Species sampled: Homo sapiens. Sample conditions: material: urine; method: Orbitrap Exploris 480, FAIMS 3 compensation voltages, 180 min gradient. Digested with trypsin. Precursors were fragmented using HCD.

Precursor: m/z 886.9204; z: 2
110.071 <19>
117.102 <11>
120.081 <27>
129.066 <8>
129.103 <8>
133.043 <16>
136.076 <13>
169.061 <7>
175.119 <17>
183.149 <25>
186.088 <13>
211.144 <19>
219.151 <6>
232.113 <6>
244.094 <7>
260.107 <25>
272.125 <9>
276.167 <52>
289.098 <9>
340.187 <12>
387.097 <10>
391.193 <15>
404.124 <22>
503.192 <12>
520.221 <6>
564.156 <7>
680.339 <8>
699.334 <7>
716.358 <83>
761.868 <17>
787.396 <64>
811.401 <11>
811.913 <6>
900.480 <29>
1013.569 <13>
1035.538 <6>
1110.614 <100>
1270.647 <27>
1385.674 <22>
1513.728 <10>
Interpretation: VC[+57.0215]QDC[+57.0215]PLLAPLN[+0.9840]DTR [confident, 98%]
Backbone bonds with an ion: 11 of 14; Protein match: Alpha-2-HS-glycoprotein (AHSG, P02765); Protein positions: 145-159; Measured neutral mass: 1771.826 Da; Stretches of unproven order: V1-C2, P10-N12
Fragment matches: y(10) at 1110.614, y(6) at 716.358, y(7) at 787.396, y(2) at 276.167, y(8) at 900.480, y(11) at 1270.647, internal PL-CO at 183.149, b(2) at 260.107, internal C[+57.0215]QD at 404.124, y(12) at 1385.674, internal PL at 211.144, y(1) at 175.119, imm C(cam) at 133.043, y(3) at 391.193, y(9) at 1013.569, b(4) at 503.192, y(13) at 1513.728, internal C[+57.0215]Q at 289.098, internal QD at 244.094, y(6)-NH3 at 699.334, internal C[+57.0215]QDC[+57.0215] at 564.156, a(2) at 232.113